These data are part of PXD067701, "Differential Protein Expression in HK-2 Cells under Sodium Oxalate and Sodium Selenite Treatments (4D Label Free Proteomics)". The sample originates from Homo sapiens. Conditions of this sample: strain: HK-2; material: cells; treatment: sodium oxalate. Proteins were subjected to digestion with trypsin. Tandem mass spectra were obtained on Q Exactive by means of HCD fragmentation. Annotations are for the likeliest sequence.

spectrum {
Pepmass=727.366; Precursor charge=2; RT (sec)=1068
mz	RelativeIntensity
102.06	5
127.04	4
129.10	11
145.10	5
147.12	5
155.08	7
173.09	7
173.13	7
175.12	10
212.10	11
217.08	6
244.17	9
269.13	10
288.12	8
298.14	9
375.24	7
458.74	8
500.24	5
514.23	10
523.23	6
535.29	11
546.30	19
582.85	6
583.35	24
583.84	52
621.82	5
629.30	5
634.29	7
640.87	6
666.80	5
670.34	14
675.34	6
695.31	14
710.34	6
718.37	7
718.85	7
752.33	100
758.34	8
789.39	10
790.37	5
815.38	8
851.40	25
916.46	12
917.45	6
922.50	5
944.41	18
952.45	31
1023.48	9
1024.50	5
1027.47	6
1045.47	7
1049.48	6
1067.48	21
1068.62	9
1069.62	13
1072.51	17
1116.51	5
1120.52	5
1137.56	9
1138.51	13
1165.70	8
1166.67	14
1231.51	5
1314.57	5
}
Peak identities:
175.12 → y1
375.24 → y3
1072.51 → y10
621.82 → y12^2
670.34 → y13^2
212.10 → b2
269.13 → b3
718.37 → precursor-H2O^2
718.85 → precursor-NH3^2
102.06 → imm. E
Proposed peptide: NPGLGAESHTDSLR, 0.80
Observed mass: 1452.717 Da